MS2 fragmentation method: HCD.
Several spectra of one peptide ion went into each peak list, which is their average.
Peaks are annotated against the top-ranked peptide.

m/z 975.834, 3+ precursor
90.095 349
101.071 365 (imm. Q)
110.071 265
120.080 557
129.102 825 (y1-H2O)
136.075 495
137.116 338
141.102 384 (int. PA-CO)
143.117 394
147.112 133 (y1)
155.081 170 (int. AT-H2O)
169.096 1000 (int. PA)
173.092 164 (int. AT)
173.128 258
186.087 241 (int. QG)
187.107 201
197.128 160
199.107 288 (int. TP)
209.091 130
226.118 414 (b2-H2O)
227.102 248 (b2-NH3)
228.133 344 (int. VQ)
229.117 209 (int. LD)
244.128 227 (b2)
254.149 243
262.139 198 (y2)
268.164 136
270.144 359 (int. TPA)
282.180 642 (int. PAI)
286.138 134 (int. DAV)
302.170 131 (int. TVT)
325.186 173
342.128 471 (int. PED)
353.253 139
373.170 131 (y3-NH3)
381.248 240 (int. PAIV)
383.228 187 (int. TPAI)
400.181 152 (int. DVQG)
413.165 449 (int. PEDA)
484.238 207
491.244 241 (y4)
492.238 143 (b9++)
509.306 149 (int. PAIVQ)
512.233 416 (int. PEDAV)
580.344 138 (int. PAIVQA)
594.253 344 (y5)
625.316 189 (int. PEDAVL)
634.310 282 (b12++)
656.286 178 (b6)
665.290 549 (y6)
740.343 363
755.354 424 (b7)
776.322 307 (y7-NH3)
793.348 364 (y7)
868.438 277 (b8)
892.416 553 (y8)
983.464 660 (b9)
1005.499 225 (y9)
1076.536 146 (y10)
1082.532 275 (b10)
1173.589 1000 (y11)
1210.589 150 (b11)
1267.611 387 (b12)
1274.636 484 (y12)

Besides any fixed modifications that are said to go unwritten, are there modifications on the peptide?
No reportable modification.

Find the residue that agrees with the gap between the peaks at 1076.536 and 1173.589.
Spacing 97.053 -> proline (P), residue mass 97.053.

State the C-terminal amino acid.
That is lysine (K).

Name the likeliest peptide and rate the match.
#1 DKPEDAVLDVQGIATVTPAIVQACTQDK (99%)

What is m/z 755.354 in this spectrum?
The ion b7 gives the peak at m/z 755.354; it corresponds to the first 7 residues (DKPEDAV), charge 1+.